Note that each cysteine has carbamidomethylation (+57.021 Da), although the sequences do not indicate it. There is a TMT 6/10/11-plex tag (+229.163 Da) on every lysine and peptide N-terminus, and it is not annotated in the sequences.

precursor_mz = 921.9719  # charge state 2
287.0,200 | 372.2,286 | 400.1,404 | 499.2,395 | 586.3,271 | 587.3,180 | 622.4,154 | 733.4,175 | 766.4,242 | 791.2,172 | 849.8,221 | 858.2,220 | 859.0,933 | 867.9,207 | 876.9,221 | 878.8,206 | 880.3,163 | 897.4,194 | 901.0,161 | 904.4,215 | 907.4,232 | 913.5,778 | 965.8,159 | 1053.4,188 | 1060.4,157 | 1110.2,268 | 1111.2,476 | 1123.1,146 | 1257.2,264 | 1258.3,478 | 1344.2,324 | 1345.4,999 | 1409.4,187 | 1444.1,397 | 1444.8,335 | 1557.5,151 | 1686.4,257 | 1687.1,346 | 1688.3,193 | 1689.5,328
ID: GIVSFGSSLGCNYPR 99%
Elemental formula: C78[13C]4H128N21[15N]O24S
Monoisotopic mass: 1841.9297 Da
Matched intensity: 25%
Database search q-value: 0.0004
Source protein: Chymotrypsin-like elastase family member 2A (Cela2a, P05208)
Organism: Mus musculus
Neutral mass: 1841.929 Da
Cleavage: one end was not made by the enzyme
Peak assignments:
mz,ion
287.0,b1+
372.2,a2+
400.1,b2+
499.2,b3+
586.3,b4+
733.4,b5+
766.4,y6+
1053.4,y9+
1110.2,y10+
1257.2,y11+
1344.2,y12+

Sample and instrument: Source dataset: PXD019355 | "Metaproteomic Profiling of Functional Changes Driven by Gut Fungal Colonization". Sample: Mus musculus. Cleavage enzyme: trypsin. Setup: Orbitrap Fusion Lumos, CID. Fragments were measured at unit resolution, so match them within 0.5 m/z.